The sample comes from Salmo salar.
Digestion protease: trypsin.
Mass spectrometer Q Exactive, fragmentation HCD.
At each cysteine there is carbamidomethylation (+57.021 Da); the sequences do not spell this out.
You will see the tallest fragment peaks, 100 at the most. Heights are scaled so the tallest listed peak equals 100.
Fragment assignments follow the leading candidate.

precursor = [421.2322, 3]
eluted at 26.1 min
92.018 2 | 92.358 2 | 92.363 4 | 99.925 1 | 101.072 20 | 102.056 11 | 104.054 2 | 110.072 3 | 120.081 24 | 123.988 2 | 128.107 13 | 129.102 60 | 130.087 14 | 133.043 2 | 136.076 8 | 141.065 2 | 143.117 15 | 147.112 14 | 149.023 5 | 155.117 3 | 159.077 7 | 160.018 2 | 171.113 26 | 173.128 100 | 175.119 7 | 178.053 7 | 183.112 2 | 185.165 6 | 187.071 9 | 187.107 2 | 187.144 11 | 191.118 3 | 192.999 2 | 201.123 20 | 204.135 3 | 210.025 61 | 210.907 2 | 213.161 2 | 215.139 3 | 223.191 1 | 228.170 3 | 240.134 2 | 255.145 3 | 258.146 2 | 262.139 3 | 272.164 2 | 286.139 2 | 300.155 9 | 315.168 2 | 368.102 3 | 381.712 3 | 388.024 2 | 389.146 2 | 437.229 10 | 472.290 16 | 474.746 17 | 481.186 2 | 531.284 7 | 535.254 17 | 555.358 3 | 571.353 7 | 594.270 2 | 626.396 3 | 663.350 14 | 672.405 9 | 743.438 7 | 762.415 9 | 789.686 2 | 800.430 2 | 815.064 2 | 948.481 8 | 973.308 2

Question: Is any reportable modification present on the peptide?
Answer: None.

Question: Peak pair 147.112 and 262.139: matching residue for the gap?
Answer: The gap amounts to 115.027; the matching residue is aspartate (D) at residue mass 115.027.

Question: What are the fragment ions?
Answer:
147.112	y1
262.139	y2
535.254	y4
663.350	y5
762.415	y6
381.712	y6++
948.481	y8
474.746	y8++
531.284	y9++
201.123	b2
129.102	y1-H2O
130.087	y1-NH3
437.229	y7-H2O++
183.112	b2-H2O
173.128	a2
286.139	GEV internal
300.155	LGE internal
389.146	LCD internal
102.056	imm(E)
133.043	imm(C(cam))

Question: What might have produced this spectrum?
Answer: {"TVLGEVKLCDK": "firm, 99%"}
Likely co-fragmented peptide: VATVSLPR [z=2] - b2 171.113, y1 175.119, y4 472.290, y5 571.353, y6 672.405, y7 743.438